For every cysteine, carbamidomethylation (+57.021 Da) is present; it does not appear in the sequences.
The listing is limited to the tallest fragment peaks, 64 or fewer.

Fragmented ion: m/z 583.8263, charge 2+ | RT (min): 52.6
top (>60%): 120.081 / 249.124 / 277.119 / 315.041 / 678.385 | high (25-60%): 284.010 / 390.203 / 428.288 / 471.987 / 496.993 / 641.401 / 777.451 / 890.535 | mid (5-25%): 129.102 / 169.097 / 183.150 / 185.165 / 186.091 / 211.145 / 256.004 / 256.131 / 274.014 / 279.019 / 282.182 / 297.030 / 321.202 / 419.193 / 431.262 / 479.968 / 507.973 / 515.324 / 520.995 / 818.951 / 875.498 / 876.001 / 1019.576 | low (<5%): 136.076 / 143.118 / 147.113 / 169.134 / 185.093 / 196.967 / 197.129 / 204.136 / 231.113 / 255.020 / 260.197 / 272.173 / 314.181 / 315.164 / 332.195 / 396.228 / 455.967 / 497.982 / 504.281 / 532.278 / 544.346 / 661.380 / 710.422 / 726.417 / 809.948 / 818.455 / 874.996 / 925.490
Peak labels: y1 +K 147.113, y2 +I 260.197, y4 +PA 428.288, y5 +S 515.324, y6 +Y 678.385, y7 +V 777.451, y8 +L 890.535, y9 +E 1019.576, b2 +FE 277.119, b3 +L 390.203, y1-H2O 129.102, a2 249.124, PA internal 169.097, SP internal 185.093, SPA internal 256.131, PAI internal 282.182, YSPA internal 419.193, immonium F 120.081, immonium Y 136.076
Possible sequences:
  FELVYSPAIK 99%
Chemical formula: C57H87N11O15; Calculated monoisotopic mass: 1165.6383 Da; Precursor error: -0.2 ppm; Intensity explained: 52%; Protein match: Ribonuclease P protein subunit p30 (RPP30, P78346); Location: 152-161; Taxon: Homo sapiens

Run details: The specimen is from Homo sapiens. Fragmented by HCD.